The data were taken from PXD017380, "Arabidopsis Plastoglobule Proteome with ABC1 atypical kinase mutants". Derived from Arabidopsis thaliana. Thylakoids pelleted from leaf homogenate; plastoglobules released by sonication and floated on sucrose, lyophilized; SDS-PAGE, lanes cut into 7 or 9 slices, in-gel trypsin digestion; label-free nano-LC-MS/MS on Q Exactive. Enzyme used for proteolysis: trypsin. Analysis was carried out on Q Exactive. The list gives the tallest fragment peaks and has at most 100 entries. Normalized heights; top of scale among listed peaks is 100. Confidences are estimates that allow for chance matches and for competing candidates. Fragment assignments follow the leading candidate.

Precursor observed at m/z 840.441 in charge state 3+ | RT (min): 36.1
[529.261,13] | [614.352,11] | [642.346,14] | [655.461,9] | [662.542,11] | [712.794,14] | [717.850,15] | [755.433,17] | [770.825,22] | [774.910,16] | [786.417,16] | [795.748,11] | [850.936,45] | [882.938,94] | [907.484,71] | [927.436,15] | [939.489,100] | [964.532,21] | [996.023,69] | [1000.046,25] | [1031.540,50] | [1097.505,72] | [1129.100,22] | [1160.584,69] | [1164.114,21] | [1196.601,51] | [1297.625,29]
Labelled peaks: 774.91 y14++, 882.94 y16++ +ES, 939.49 y17++ +I, 996.02 y18++ +L, 1031.54 y19++ +A, 1160.58 y21++ +EE, 529.26 b5, 642.35 b6 +L, 755.43 b7 +I, 614.35 a6
Call: KAEEALIESGLNYAIVRP[Oxidation]GGMER (0.60); or KAEEALIESGLNYAIVRPGGM[Oxidation]ER (0.30)
Localization is not certain.